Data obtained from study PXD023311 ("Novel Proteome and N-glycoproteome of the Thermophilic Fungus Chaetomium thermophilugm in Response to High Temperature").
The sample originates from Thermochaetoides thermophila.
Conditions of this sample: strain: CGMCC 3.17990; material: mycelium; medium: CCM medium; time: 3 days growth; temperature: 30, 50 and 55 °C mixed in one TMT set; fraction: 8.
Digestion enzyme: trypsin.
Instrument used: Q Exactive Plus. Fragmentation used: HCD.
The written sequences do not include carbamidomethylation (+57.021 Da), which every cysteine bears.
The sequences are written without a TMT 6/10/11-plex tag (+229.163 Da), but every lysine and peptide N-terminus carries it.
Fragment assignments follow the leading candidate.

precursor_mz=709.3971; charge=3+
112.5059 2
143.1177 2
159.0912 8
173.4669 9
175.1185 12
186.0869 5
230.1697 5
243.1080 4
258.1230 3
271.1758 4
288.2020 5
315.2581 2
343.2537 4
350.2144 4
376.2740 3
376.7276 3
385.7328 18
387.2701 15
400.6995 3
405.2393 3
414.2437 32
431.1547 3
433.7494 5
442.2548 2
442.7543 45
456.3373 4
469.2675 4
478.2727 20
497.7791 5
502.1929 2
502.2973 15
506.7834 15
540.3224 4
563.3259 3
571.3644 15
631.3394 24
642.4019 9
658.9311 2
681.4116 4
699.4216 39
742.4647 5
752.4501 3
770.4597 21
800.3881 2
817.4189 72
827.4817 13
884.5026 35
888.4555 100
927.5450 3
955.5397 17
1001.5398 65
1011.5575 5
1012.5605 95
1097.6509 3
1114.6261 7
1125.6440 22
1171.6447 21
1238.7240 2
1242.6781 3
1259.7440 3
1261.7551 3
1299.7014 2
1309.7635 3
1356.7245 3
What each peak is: 888.4555: y7 | 1012.5605: b10 | 817.4189: y6 | 1001.5398: y8 | 699.4216: b5 | 884.5026: b8 | 631.3394: y5 | 1125.6440: b11 | 1171.6447: y10 | 770.4597: b6 | 955.5397: b9 | 387.2701: y3 | 502.2973: y4 | 571.3644: b3 | 827.4817: b7 | 175.1185: y1 | 642.4019: b4 | 159.0912: imm(W) | 1114.6261: y9 | 186.0869: int(GAG) | 230.1697: cleaved tag | 288.2020: y2 | 742.4647: a6 | 343.2537: b1 | 681.4116: b5-H2O | 456.3373: b2 | 243.1080: int(GAGG) | 271.1758: y2-NH3 | 1097.6509: a11 | 258.1230: int(AW) | 431.1547: int(WED) | 1309.7635: b13 | 752.4501: b6-H2O | 927.5450: a9 | 1242.6781: y11 | 400.6995: y6-NH3++ | 1356.7245: y13 | 1238.7240: b12 | 800.3881: y6-NH3 | 1299.7014: y12 | 502.1929: int(AWED) | 315.2581: a1
Sequence: ILDAGAGGAGLLAWEDVLR - near certain
Mass error: -1.9 ppm
Matched intensity: 78%
From protein: Uncharacterized protein (CTHT_0001040, G0RYY7)
Protein's organism: Chaetomium thermophilum
Neutral mass: 2125.169 Da